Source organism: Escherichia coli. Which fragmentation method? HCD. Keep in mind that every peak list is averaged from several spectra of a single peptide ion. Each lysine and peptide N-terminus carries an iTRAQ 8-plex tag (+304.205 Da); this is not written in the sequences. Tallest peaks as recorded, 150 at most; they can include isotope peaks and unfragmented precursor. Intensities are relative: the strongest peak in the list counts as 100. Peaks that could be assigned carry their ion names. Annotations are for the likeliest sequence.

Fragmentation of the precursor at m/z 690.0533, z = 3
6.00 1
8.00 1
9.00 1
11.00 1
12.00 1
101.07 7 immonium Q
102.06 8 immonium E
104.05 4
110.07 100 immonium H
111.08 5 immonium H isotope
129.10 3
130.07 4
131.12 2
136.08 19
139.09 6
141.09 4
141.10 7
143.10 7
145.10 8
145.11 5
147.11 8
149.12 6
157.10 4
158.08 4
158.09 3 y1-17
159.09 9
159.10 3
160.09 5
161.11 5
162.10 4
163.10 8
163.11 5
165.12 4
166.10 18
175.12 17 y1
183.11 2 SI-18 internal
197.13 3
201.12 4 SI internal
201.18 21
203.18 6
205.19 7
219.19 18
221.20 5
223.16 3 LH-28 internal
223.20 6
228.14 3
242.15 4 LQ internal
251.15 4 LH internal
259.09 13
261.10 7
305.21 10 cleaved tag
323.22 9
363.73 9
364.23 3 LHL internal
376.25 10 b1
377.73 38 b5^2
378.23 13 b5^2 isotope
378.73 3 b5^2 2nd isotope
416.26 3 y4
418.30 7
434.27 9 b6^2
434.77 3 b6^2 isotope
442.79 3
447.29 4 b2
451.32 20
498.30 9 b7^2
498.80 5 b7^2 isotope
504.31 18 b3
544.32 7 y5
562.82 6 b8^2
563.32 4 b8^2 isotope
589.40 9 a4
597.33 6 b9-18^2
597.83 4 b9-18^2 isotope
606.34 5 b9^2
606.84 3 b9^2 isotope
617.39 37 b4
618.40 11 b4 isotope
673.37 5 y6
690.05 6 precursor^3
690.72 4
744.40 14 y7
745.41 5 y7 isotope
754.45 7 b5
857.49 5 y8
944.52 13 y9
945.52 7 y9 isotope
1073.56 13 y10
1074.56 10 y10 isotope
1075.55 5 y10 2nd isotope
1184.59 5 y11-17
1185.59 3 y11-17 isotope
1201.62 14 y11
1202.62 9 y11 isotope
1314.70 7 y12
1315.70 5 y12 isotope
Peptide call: AAGLHLQESIAEQGALR (99%)
Molecular formula: C82[13C]7H150N27[15N]O28
Monoisotopic mass: 2067.1380 Da
Bond coverage: 14 of 16
Protein match: Succinate dehydrogenase flavoprotein subunit (sdhA, P0AC41)
Protein's organism: Escherichia coli
Order taken from the database: G14-L16